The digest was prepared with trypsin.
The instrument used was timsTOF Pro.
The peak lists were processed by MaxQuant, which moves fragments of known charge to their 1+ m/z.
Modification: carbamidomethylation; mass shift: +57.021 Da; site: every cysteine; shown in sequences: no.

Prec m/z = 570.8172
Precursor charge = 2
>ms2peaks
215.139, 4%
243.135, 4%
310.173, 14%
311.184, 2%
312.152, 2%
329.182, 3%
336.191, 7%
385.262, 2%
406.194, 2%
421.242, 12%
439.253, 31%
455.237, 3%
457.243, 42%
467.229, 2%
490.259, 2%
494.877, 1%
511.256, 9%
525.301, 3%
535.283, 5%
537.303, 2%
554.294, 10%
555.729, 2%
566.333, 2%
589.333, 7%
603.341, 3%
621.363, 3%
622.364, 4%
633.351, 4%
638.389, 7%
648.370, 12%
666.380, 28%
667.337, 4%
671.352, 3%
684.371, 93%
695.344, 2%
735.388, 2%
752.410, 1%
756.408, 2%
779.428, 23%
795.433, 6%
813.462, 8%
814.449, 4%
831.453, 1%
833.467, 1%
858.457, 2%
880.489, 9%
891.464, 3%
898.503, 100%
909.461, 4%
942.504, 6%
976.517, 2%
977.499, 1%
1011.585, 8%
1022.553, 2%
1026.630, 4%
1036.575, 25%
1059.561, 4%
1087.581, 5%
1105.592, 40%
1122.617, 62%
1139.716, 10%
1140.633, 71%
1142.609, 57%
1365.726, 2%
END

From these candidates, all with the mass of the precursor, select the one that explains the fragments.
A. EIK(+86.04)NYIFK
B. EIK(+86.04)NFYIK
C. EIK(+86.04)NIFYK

C fits best. For the b and y ions, the match counts are 4 for A, 4 for B and 7 for C.

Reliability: 90%
What each peak is: 215.139 (a2), 243.135 (b2), 310.173 (y2), 329.182 (int(K(+86.04)N)), 439.253 (b3-H2O), 457.243 (y3), 589.333 (int(K(+86.04)NIF)), 666.380 (b5-H2O), 667.337 (y5-NH3), 684.371 (y5), 831.453 (b6), 898.503 (y6), 976.517 (b7-H2O), 977.499 (b7-NH3), 1011.585 (y7), 1140.633 (prec)